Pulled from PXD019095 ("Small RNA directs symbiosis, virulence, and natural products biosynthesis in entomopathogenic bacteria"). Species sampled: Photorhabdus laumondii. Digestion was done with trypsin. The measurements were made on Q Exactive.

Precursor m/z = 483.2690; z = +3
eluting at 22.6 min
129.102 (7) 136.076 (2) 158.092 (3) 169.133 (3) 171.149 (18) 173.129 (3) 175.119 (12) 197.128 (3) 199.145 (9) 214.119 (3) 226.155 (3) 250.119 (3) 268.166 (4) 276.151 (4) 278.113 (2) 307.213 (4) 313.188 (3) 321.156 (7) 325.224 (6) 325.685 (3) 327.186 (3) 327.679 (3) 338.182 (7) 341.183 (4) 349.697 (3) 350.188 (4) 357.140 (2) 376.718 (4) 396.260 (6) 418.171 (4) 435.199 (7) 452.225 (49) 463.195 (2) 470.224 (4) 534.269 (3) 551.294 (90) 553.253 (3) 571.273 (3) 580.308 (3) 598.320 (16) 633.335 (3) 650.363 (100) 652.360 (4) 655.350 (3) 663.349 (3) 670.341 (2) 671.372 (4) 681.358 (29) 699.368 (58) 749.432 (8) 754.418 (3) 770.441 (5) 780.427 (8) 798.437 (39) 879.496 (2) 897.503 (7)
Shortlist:
  KPVASDTVVVNYR [0.99]
Modified residues: none | Chemical formula: C64H106N18O20 | Monoisotopic mass: 1446.7831 Da | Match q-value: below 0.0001 | Organism: Photorhabdus laumondii | Observed mass: 1446.785 Da | Order not shown by the fragments: K1-P2, S5-D6
Peak labels: 136.08 = Imm-Y; 158.09 = y1-NH3; 169.13 = int. PV-CO; 171.15 = int. VV-CO; 175.12 = y1; 197.13 = int. PV; 199.15 = int. VV; 214.12 = int. VN; 226.16 = b2; 250.12 = int. NY-CO; 268.17 = int. PVA; 276.15 = y4^2+; 278.11 = int. NY; 307.21 = b3-H2O; 313.19 = int. VVN; 321.16 = y2-NH3; 325.22 = b3; 325.69 = y5^2+; 338.18 = y2; 341.18 = b7-H2O^2+; 350.19 = b7^2+; 396.26 = b4; 435.20 = y3-NH3; 452.23 = y3; 470.22 = int. PVASD; 534.27 = y4-NH3; 551.29 = y4; 571.27 = int. PVASDT; 580.31 = b6-H2O; 598.32 = b6; 633.34 = y5-NH3; 650.36 = y5; 671.37 = a7; 681.36 = b7-H2O; 699.37 = b7; 749.43 = y6; 770.44 = a8; 780.43 = b8-H2O; 798.44 = b8; 879.50 = b9-H2O; 897.50 = b9